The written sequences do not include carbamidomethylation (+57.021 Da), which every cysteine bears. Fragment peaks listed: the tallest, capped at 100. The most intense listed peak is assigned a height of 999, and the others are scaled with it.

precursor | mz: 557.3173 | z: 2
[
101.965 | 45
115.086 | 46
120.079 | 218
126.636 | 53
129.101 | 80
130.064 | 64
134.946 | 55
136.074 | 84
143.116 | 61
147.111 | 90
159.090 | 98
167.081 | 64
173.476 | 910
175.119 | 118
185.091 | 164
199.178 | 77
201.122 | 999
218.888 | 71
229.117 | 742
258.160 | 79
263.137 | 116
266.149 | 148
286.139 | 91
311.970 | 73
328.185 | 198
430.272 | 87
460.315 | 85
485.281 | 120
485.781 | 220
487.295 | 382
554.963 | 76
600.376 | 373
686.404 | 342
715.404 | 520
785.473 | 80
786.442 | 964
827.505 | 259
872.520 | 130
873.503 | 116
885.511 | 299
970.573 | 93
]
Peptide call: DLVADLGAAIR
Match confidence: almost certain
Competing matches: n/a
Mods: none; Theoretical neutral mass: 1112.6190 Da; Precursor error: +1.0 ppm; Explained intensity: 54%; Bonds covered: 7 of 10; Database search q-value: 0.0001; Precursor neutral mass: 1112.620 Da; Order not fixed by the main ion series: D1-L2, A8-I10
Matched peaks:
175.12  y1
430.27  y4
487.30  y5
600.38  y6
715.40  y7
786.44  y8
885.51  y9
229.12  b2
328.19  b3
201.12  a2
286.14  internal VAD

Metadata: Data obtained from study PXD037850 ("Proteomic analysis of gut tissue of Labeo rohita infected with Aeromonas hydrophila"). This one is from Labeo rohita. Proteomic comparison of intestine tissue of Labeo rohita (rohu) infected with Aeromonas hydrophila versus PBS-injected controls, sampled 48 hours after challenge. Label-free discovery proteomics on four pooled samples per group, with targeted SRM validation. The sample: material: intestine tissue; treatment: vehicle (PBS injection); time: 48 hours post infection. Cleavage enzyme: trypsin. Spectra were recorded on Orbitrap Fusion using HCD fragmentation.